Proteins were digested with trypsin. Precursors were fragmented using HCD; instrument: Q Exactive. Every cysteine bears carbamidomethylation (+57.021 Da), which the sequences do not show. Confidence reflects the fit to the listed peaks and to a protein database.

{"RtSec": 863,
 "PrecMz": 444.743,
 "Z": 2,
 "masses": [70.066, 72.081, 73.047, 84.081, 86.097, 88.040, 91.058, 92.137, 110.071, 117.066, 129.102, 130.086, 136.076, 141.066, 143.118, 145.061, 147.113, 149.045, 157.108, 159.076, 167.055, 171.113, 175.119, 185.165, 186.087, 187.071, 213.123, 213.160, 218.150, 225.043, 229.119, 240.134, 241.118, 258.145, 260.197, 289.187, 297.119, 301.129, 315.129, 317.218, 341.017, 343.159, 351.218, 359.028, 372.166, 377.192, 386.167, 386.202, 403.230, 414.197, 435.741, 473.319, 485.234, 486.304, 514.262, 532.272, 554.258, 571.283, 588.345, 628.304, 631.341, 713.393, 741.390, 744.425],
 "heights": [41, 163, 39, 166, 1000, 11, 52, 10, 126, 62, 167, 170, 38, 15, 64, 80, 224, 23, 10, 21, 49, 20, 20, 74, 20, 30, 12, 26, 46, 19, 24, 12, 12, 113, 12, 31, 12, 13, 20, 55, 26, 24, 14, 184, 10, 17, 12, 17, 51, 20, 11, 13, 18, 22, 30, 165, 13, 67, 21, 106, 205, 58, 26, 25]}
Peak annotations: {"Imm-L/I": 86.10, "y1": 147.11, "y6": 631.34, "y1-NH3": 130.09, "y1-H2O": 129.10, "Imm-K-NH3": 84.08, "y5": 532.27, "Imm-V": 72.08, "b3": 258.15, "b2": 145.06, "int LV-CO": 185.17, "int GL-CO": 143.12, "a2": 117.07, "y4": 403.23, "y2": 218.15, "y3": 289.19, "y5-H2O": 514.26, "int LV": 213.16, "y7": 744.43, "int VE": 229.12, "int VEN": 343.16, "int NA": 186.09, "int ENA": 315.13, "int GL": 171.11, "int VENA": 414.20, "y4-NH3": 386.20, "int ENAA": 386.17, "b3-H2O": 240.13, "int ENA-H2O": 297.12, "parent-H2O^2+": 435.74}
Suggested sequence: SGLVENAAK, 99%
Chemical formula: C37H65N11O14; Calculated mass: 887.4712 Da; Share of listed intensity explained: 72%; Backbone bonds with an ion: 7 of 8; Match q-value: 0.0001; From protein: 4-aminobutyrate aminotransferase (COPRO5265_1072, B5Y9D6); Location: 334-342; Protein's organism: Coprothermobacter proteolyticus; Order not shown by the fragments: S1-G2